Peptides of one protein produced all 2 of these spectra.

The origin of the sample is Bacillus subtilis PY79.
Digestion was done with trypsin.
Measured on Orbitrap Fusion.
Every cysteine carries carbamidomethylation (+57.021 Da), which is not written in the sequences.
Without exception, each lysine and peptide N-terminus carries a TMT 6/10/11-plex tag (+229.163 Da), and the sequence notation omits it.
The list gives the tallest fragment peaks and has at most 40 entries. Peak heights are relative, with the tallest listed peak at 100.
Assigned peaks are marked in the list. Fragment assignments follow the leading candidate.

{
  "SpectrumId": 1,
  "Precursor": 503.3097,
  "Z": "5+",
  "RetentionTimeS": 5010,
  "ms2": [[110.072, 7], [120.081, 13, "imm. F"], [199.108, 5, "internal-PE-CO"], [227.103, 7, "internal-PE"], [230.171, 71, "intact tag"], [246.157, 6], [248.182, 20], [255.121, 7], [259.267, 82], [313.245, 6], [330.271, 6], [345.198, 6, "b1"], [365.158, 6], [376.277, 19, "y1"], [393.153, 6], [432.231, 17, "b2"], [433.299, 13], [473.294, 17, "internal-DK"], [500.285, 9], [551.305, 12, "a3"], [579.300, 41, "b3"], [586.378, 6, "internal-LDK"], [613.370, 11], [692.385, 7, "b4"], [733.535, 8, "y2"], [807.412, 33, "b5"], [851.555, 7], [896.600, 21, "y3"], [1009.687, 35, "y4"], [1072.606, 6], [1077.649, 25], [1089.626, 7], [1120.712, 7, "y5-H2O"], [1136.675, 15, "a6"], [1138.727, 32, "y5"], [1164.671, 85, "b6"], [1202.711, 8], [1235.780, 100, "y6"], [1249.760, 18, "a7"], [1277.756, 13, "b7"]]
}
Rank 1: DSFLDKLPELYKK
Reliability: 99%

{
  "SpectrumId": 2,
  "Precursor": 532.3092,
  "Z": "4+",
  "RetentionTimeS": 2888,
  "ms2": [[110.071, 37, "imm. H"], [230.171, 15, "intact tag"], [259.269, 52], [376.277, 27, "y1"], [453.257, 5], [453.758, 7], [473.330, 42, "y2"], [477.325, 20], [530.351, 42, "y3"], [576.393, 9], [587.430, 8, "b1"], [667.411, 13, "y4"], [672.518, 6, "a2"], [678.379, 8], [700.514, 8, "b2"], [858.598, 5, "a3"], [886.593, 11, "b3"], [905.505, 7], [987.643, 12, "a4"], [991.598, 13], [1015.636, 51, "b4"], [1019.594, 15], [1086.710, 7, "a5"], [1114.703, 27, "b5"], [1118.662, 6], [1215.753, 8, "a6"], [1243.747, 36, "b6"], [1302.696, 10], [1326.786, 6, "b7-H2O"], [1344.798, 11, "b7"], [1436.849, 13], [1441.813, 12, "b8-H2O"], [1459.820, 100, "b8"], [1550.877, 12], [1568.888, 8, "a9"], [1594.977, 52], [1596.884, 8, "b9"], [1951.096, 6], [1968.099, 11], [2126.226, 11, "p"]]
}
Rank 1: KIWEVETDHGPK
Reliability: 99%

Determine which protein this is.
Spore coat protein S (cotS, P46914).

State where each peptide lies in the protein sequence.
KIWEVETDHGPK (35-46), DSFLDKLPELYKK (331-343).

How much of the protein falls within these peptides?
In residues: 25 of 351, or 7%.